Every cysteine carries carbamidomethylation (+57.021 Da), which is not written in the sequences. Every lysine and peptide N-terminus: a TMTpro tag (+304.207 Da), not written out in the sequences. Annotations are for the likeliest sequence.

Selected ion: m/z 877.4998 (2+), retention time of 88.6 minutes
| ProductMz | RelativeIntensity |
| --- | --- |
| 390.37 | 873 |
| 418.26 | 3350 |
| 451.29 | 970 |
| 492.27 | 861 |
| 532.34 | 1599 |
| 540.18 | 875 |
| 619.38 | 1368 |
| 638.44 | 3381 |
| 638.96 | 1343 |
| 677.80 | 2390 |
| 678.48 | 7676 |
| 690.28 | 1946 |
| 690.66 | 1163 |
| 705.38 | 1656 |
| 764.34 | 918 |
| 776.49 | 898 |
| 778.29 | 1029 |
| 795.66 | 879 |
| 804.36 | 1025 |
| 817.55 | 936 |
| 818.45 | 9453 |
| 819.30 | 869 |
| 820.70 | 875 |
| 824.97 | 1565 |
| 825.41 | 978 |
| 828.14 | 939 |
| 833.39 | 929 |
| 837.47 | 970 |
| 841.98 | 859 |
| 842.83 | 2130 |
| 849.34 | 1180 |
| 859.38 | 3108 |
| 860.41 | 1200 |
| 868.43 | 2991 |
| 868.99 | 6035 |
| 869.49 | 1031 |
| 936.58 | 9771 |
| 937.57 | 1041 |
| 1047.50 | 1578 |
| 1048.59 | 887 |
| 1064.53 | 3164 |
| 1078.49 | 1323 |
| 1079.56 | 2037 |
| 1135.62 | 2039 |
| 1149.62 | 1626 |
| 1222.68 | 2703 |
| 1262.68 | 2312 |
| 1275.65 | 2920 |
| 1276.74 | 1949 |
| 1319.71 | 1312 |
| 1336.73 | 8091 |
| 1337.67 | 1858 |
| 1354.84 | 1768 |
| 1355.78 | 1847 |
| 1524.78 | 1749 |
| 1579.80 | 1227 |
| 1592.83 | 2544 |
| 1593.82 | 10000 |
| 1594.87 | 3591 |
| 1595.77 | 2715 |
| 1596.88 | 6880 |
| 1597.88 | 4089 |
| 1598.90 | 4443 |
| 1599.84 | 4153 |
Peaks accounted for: 492.27 = y4, 936.58 = y8, 1064.53 = y9 +Q, 1135.62 = y10 +A, 1222.68 = y11 +S, 1336.73 = y12 +N, 418.26 = b1 +L, 532.34 = b2 +N, 619.38 = b3 +S, 690.28 = b4 +A, 818.45 = b5 +Q, 1078.49 = b7 +PY, 1149.62 = b8 +A, 1262.68 = b9 +L, 1319.71 = b10 +G, 1579.80 = b12 +LF, 390.37 = a1, 868.43 = prec-H2O++, 819.30 = b5 isotope, 937.57 = y8 isotope, 1337.67 = y12 isotope
Peptide call: LNSAQPYALGLFR [99%]
Calculated monoisotopic mass: 1752.9847 Da | Precursor mass error: +0.2 ppm | Share of listed intensity explained: 37% | Cleavages seen: 10 of 12 | Species: Streptomyces formicae | Precursor neutral mass: 1752.985 Da

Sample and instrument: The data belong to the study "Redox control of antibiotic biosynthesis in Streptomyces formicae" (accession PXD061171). Organism(s): Streptomyces formicae. Sample conditions: material: whole-cell biomass; medium: SFM agar; time: 5 days growth. Proteins were digested with trypsin. Instrument and fragmentation method: Orbitrap Eclipse, CID. Expect fragment mass errors of up to 0.5 m/z.